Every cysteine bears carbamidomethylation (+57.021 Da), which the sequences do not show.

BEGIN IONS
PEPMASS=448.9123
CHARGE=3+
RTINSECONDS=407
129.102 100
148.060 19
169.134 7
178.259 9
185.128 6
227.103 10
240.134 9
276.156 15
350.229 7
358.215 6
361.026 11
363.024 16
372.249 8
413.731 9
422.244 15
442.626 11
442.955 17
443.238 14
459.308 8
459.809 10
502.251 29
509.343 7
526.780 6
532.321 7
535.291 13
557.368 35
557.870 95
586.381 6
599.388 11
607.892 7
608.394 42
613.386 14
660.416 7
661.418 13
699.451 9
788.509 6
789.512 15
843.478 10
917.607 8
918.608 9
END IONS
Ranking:
1) KRKNSTQPEKE (90%)
Molecular formula: C55H97N19O20; Monoisotopic mass: 1343.7157 Da; Mass error: -0.5 ppm; Share of listed intensity explained: 21%; Species: Homo sapiens
Marked peaks: 148.060 = y1, 276.156 = y2, 502.251 = y4, 358.215 = b6 2+, 843.478 = b7, 422.244 = b7 2+, 535.291 = b9 2+, 413.731 = b7-NH3 2+, 526.780 = b9-NH3 2+, 443.238 = parent-NH3 3+

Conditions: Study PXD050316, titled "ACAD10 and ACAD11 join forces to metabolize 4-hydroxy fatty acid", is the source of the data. The biological material was derived from Homo sapiens. Experimental condition: material: cell lysate affinity pull-down; extract: anti-HA pull-down. Proteolysis: Glu-C. Fragmentation by HCD; spectra measured on Orbitrap Fusion Lumos.